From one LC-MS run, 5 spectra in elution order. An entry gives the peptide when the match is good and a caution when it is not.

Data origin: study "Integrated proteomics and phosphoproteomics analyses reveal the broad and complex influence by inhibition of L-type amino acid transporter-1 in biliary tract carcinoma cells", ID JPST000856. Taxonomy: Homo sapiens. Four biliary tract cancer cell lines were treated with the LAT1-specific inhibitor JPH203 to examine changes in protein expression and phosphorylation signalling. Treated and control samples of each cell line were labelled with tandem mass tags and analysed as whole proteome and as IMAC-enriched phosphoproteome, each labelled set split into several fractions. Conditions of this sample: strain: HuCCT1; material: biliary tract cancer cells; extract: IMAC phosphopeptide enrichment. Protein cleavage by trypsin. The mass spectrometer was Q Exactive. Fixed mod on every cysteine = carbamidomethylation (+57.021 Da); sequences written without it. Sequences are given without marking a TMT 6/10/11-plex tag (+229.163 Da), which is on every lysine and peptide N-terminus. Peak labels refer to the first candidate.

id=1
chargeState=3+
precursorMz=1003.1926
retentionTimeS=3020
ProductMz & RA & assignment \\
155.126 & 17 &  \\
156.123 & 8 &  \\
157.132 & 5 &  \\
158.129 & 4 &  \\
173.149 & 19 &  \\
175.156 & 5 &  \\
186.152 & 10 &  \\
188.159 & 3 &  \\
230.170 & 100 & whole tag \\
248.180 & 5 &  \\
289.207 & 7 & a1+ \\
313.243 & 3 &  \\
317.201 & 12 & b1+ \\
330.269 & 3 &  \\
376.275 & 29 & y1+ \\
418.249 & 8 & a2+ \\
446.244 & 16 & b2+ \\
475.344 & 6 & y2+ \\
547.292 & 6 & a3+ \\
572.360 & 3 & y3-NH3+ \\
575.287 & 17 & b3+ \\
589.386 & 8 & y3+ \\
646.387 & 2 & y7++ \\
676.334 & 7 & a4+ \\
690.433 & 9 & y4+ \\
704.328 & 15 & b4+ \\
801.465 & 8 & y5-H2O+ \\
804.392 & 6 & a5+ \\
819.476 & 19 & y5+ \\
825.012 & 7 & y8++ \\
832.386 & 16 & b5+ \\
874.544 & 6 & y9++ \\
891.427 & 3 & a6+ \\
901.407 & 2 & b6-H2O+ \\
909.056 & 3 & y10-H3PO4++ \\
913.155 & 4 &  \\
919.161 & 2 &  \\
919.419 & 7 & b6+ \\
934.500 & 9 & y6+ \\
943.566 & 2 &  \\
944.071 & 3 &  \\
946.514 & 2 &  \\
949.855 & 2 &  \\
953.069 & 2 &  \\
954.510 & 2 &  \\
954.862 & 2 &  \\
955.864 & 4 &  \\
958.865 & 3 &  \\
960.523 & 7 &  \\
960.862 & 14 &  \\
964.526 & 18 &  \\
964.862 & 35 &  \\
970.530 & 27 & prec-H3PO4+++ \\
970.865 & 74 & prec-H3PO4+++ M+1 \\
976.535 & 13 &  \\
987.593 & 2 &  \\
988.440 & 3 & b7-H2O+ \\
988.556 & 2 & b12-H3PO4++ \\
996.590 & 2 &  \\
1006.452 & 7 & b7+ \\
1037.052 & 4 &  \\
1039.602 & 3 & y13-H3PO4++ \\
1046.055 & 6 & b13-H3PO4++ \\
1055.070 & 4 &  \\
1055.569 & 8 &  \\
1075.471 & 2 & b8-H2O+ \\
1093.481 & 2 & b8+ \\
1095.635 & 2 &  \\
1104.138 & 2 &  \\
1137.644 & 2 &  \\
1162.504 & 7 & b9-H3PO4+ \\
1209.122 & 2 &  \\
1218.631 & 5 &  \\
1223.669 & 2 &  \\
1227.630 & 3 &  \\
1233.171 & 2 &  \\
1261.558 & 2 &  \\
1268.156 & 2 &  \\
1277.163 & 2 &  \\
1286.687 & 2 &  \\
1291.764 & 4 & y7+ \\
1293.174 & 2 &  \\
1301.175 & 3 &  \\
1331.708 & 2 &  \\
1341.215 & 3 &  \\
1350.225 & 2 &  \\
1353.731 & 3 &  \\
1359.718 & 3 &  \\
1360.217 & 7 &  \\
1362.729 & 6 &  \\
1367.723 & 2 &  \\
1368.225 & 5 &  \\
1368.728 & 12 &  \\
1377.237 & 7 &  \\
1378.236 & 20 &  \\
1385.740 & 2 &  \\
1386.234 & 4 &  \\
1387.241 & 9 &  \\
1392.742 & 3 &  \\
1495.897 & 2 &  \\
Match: SEEEQSSSS[Phospho]VKKDETNVK (fairly high)
Modified residues: phosphorylation on S9 | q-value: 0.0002 | Neutral mass: 3006.556 Da | Order taken from the database: none

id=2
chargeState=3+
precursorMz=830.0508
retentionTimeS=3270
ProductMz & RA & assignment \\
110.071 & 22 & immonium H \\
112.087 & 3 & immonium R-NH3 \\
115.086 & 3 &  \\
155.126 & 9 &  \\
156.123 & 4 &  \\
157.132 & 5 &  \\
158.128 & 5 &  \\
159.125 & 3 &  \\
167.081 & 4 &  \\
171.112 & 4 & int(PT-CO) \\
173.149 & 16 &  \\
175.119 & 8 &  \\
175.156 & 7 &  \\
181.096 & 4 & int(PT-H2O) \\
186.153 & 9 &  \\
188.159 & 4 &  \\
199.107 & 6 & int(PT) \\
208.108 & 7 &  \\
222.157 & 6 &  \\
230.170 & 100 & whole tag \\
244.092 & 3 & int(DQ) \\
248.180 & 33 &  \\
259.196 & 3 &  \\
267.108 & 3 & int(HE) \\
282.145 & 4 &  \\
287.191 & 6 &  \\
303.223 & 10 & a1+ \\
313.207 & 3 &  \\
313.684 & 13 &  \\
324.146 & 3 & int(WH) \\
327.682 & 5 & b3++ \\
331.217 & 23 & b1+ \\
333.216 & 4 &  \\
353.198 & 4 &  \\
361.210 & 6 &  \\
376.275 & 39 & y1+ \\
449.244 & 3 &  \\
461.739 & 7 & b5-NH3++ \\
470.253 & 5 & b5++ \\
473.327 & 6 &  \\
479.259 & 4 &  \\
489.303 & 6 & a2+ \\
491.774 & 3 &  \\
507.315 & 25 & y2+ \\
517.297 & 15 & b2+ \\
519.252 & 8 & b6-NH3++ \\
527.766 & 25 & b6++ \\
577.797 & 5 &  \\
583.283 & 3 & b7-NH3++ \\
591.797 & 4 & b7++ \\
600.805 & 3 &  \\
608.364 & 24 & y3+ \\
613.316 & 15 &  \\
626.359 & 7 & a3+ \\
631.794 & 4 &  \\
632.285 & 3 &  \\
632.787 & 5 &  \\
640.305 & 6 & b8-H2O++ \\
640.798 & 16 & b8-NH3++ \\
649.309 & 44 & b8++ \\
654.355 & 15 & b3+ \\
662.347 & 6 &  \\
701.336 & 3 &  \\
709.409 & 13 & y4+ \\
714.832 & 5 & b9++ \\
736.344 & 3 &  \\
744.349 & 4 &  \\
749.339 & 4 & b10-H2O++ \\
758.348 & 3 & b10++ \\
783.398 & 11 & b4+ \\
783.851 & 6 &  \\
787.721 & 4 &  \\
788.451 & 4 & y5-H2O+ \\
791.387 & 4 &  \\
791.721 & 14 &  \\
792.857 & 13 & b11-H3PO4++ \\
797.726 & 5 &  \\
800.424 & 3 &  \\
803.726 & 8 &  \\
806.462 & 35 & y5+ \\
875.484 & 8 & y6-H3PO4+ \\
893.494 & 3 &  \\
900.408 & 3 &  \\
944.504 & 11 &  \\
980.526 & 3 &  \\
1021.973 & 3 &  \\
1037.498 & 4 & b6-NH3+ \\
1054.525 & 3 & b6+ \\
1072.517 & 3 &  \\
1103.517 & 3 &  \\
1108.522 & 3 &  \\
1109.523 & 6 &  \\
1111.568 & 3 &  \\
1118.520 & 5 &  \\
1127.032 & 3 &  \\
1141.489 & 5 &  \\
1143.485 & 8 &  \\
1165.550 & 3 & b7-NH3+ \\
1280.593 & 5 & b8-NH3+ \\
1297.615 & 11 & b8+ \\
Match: TWHERDQDMSS[Phospho]PTTMK (medium) or TWHERDQDMS[Phospho]SPTTMK (very low)
Localization is not certain.
Neutral mass: 2487.131 Da

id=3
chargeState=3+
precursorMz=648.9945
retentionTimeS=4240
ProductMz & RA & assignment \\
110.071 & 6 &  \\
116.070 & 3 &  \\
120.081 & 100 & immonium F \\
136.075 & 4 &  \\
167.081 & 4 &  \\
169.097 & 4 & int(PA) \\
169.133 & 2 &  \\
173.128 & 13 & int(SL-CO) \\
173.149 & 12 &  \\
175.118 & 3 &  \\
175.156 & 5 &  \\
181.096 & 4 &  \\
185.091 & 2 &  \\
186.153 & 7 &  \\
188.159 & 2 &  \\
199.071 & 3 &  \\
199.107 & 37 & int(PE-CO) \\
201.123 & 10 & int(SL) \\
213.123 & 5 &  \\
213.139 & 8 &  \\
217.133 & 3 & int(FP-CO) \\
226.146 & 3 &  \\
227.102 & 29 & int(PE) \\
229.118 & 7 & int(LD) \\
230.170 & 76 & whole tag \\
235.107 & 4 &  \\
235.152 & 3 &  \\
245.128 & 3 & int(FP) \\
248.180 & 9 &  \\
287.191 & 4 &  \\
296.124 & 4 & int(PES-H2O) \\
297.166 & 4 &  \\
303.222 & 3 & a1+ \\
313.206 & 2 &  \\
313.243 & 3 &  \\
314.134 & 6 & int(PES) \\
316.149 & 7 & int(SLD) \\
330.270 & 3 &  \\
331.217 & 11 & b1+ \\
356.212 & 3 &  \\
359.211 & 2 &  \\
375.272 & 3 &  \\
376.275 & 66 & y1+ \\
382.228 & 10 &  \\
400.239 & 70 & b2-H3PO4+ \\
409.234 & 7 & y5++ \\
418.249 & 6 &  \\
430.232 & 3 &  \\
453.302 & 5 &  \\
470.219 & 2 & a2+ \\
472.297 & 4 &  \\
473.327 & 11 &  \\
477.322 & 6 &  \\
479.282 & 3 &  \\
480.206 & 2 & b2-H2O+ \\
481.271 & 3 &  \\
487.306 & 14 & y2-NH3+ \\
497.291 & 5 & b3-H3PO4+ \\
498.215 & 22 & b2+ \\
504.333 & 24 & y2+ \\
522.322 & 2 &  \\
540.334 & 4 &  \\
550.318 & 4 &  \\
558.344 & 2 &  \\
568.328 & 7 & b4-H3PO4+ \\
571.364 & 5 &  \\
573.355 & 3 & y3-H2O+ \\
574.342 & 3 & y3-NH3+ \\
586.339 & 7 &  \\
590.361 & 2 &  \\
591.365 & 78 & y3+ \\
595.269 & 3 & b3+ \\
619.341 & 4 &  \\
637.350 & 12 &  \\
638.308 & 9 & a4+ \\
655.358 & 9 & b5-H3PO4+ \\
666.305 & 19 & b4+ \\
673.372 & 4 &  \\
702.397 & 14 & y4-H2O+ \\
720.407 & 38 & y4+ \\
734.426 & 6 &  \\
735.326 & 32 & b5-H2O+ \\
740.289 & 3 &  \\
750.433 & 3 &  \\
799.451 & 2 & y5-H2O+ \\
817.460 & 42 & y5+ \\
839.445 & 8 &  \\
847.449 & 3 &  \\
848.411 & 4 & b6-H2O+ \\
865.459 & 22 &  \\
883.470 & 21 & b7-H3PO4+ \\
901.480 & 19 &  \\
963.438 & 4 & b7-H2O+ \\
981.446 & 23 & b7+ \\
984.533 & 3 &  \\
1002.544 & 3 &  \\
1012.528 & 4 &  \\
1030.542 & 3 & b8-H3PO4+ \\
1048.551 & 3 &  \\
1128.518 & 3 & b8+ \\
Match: TS[Phospho]PASLDFPESQK (high)
Modified residues: phosphorylation on S2 | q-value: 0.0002 | Neutral mass: 1943.962 Da | Order taken from the database: S5-D7

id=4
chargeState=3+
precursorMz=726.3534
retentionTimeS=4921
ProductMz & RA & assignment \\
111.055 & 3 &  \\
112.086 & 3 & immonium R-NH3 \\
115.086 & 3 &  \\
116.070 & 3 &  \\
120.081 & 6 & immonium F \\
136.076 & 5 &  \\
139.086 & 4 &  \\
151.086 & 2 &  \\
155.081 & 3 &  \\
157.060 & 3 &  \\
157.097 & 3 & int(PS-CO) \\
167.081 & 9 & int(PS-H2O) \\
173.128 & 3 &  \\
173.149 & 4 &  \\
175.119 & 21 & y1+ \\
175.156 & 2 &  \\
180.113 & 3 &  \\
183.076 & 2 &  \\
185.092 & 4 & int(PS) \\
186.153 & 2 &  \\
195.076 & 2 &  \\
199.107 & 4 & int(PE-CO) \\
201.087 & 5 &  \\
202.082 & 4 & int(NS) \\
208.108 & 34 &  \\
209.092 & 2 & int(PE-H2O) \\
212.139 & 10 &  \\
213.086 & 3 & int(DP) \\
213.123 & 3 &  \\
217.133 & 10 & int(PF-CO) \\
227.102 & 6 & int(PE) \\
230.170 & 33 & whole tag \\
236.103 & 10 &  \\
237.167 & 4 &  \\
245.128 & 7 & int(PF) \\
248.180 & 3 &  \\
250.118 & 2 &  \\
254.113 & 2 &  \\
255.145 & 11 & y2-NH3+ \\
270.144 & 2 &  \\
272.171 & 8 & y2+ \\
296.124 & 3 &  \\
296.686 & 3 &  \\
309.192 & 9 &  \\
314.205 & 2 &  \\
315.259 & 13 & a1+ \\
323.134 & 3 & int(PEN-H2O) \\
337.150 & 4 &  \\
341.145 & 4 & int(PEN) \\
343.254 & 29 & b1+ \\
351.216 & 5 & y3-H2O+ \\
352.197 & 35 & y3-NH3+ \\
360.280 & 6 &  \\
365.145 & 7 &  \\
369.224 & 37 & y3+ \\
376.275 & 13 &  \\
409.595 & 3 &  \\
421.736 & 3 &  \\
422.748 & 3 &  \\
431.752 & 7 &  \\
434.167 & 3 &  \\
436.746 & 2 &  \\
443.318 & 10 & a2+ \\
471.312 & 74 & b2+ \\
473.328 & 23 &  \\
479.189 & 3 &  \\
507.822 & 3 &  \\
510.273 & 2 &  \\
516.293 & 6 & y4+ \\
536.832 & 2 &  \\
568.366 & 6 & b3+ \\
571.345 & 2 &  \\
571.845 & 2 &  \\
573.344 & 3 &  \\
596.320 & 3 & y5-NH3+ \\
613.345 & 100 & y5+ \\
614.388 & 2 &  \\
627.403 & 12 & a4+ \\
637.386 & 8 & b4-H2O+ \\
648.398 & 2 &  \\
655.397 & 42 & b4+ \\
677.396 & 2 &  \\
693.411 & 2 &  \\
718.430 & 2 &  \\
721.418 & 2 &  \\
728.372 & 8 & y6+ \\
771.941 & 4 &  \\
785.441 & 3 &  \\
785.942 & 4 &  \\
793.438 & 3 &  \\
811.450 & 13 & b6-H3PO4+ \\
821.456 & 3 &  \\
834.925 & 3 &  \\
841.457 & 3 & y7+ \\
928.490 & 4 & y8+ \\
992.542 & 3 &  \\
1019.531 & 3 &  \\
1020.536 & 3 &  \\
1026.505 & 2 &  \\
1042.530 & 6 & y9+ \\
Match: LQPSSS[Phospho]PENSLDPFPPR (medium) or LQPSS[Phospho]SPENSLDPFPPR (very low)
Localization is not certain.
Neutral mass: 2176.038 Da

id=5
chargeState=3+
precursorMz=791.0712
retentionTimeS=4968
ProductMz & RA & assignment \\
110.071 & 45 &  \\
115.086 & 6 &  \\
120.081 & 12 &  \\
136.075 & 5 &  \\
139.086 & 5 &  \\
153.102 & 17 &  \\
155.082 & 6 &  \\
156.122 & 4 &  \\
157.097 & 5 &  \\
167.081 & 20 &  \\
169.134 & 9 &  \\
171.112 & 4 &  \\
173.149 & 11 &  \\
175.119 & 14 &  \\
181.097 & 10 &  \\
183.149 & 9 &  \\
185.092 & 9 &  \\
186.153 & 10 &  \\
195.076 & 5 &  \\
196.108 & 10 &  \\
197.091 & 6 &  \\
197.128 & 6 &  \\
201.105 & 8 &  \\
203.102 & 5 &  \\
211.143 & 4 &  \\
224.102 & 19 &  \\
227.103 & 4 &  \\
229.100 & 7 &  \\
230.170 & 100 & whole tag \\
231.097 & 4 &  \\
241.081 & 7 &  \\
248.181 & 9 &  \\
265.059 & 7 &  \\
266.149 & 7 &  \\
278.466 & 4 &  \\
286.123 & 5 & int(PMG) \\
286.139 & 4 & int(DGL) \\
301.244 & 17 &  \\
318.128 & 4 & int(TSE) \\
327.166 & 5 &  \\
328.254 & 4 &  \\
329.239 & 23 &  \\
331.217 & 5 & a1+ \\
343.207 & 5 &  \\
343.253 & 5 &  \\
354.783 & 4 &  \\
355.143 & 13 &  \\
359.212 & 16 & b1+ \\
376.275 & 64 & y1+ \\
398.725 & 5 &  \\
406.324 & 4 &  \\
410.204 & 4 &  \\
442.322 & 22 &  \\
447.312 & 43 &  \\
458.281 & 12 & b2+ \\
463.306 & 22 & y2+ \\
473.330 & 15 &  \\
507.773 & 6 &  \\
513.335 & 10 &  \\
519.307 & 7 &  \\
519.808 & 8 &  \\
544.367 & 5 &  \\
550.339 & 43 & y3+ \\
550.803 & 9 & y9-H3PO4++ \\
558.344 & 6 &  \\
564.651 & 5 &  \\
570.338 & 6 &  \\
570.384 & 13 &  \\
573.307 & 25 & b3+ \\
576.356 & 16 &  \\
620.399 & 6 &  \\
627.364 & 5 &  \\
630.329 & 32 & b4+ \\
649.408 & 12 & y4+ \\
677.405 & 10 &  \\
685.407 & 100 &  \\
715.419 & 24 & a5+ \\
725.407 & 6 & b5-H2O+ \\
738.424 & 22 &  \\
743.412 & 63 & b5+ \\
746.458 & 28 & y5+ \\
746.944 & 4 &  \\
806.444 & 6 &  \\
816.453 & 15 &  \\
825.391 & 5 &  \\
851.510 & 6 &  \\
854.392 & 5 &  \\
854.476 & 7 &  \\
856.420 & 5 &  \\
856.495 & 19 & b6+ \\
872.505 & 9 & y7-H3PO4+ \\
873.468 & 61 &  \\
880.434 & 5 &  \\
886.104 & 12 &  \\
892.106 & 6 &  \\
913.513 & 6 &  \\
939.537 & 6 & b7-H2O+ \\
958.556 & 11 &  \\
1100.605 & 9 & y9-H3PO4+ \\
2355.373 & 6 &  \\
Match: EVDGLLTSEPMGS[Phospho]PVSSK (fairly high)
Modified residues: phosphorylation on S13 | Neutral mass: 2370.192 Da | Order taken from the database: T7-S13